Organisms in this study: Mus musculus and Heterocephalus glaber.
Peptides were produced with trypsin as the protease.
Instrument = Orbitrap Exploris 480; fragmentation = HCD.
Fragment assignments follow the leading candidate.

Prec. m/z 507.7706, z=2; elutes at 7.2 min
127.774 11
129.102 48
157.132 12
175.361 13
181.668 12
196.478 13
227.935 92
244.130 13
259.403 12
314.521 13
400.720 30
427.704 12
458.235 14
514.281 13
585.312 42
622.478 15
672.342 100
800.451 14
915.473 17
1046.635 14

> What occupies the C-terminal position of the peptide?
Arginine, written R.

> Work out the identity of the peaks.
244.130 → int DK
400.720 → y8²⁺
458.235 → y9²⁺
514.281 → y5
585.312 → y6
672.342 → y7
800.451 → y8
915.473 → y9

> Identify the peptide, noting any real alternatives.
VDKSAANGPR
How sure: 99%
Not ruled out: none

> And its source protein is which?
Phenylalanine--tRNA ligase alpha subunit (Farsa, A0AAX6QFI4, Heterocephalus glaber), residues 115 to 124 (other genes whose proteins hold it: 1).

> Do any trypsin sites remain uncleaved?
1: after K3.

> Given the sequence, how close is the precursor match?
Error +1.2 ppm vs. calculated m/z 507.7700.

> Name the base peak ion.
m/z: 672.342 | Ion: y7 | Description: the last 7 residues (SAANGPR), charge 1+